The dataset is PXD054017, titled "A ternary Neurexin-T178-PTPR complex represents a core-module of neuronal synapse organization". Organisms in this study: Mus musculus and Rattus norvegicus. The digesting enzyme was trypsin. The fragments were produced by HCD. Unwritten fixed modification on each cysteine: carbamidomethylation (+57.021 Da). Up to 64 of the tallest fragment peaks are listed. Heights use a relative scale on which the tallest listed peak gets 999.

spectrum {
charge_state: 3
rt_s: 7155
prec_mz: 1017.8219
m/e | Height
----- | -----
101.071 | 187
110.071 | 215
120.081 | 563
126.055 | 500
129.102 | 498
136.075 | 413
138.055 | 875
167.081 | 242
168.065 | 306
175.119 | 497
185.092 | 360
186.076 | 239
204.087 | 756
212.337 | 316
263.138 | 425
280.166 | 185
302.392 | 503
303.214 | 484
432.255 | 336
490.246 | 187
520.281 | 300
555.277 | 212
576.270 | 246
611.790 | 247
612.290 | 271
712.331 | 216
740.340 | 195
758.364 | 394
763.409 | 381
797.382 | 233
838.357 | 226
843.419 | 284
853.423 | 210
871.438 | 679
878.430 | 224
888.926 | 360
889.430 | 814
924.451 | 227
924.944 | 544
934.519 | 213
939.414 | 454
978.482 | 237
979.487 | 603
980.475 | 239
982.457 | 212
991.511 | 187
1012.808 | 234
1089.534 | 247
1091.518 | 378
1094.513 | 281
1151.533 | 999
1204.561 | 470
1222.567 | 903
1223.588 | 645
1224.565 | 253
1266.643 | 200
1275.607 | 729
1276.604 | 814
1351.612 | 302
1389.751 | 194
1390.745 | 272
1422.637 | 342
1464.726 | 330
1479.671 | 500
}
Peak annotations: 175.119 (y(1)) | 303.214 (y(2)) | 432.255 (y(3)) | 763.409 (y(6)) | 878.430 (y(7)) | 979.487 (y(8)) | 490.246 (y(8) 2+) | 1094.513 (y(9)) | 1151.533 (y(10)) | 576.270 (y(10) 2+) | 1222.567 (y(11)) | 611.790 (y(11) 2+) | 1351.612 (y(12)) | 1422.637 (y(13)) | 1479.671 (y(14)) | 740.340 (y(14) 2+) | 888.926 (y(17) 2+) | 924.451 (y(18) 2+) | 1276.604 (y(24) 2+) | 758.364 (b(6)) | 871.438 (b(7)) | 1089.534 (b(9)) | 1204.561 (b(10)) | 1275.607 (b(11)) | 185.092 (b(3)-H2O 2+) | 612.290 (b(5)-NH3) | 853.423 (b(7)-H2O) | 555.277 (internal-PSLGAE) | 120.081 (immonium F) | 980.475 (y(8) 13C) | 1223.588 (y(11) 13C)
Suggested sequence: KEELEELFADAPSLGAEAGDTDMSIEKR (0.99)
PTMs: none | Mass error: +1.6 ppm | Intensity explained: 53% | Bonds covered: 18 of 27 | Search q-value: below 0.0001 | Residues whose order the peaks leave open: K1-L4, F8-A9, P12-L14, M23-I25